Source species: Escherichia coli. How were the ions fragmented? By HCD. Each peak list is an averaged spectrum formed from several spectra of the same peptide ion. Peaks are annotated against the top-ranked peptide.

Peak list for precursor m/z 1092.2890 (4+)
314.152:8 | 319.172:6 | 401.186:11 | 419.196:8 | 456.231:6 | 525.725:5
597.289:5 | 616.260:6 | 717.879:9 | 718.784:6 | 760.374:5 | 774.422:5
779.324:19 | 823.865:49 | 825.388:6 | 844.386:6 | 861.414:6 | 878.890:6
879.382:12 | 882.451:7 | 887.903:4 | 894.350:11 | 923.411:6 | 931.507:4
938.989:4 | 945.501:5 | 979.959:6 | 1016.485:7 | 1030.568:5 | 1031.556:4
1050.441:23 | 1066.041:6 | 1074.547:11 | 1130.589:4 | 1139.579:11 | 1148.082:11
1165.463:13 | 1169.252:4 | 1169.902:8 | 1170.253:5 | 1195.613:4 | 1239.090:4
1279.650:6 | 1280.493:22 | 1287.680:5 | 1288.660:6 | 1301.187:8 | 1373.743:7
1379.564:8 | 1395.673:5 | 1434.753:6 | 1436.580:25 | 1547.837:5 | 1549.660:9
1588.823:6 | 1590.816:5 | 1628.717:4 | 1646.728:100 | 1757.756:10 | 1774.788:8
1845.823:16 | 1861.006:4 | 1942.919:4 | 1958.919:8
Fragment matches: 314.152 [b3-H2O], 319.172 [y3], 401.186 [b4-H2O], 419.196 [b4], 456.231 [y4], 525.725 [y9++], 597.289 [PLGVDD internal], 616.260 [y5], 718.784 [y13++], 760.374 [b7], 779.324 [y6], 823.865 [y15++], 844.386 [b8-NH3], 861.414 [b8], 878.890 [y16-H2O++], 879.382 [y16-NH3++], 887.903 [y16++], 894.350 [y7], 923.411 [y17++], 945.501 [b18++], 979.959 [y18++], 1050.441 [y9], 1066.041 [b21-NH3++], 1074.547 [b21++], 1139.579 [b22-NH3++], 1148.082 [b22++], 1165.463 [y10], 1169.252 [y33+++], 1195.613 [b23-H2O++], 1239.090 [y23++], 1280.493 [y11], 1287.680 [b25-H2O++], 1379.564 [y12], 1436.580 [y13], 1549.660 [y14], 1628.717 [y15-H2O], 1646.728 [y15], 1757.756 [y16-NH3], 1774.788 [y16], 1845.823 [y17], 1958.919 [y18]
Ranked matches:
- LSMSLNNTPLQGAHINVVSGNFIIAQPLGVDDGVDYC(cam)HSGR (firm, 99%)
Share of listed intensity explained: 79%
Backbone bonds with an ion: 21 of 40
Taxon: Escherichia coli
Order taken from the database: L1-S4, L5-N7, P9-V18, S19-N21, G33-V34, S39-R41